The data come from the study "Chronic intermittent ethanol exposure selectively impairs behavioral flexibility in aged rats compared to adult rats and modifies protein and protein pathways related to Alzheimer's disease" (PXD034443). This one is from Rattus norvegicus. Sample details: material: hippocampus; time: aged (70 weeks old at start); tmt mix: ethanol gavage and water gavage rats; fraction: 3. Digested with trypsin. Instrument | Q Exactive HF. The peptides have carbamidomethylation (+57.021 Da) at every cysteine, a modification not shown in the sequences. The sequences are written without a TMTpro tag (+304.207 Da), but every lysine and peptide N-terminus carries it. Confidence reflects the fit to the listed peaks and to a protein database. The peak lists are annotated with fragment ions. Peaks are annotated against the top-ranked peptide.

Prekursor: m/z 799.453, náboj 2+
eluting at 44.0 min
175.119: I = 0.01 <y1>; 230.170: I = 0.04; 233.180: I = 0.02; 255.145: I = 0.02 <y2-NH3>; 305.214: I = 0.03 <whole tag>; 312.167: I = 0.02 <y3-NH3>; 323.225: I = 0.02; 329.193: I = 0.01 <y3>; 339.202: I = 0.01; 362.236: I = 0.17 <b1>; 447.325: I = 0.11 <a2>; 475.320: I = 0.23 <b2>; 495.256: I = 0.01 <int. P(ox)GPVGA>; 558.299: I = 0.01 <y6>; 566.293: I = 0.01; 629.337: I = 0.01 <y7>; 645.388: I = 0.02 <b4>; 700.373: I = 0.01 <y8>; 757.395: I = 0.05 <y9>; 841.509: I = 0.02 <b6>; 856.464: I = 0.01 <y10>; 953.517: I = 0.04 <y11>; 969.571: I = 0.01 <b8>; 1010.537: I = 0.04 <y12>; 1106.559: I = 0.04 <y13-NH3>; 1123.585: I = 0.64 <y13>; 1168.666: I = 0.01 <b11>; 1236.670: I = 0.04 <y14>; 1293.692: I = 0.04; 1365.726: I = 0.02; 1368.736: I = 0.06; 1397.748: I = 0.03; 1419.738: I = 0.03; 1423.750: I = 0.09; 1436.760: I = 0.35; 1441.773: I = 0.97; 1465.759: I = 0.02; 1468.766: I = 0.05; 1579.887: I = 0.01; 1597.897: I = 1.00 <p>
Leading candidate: GIP(ox)GPVGAAGATGPR (90%)
Modifications: oxidation on P3 | Chemical formula: C63[13C]7H117N19[15N]2O21 | Bond coverage: 12 of 14 | Source protein: Collagen alpha-2(I) chain (Col1a2, P02466) | Location: 334-348 | Organism: Rattus norvegicus | Neutral mass: 1596.891 Da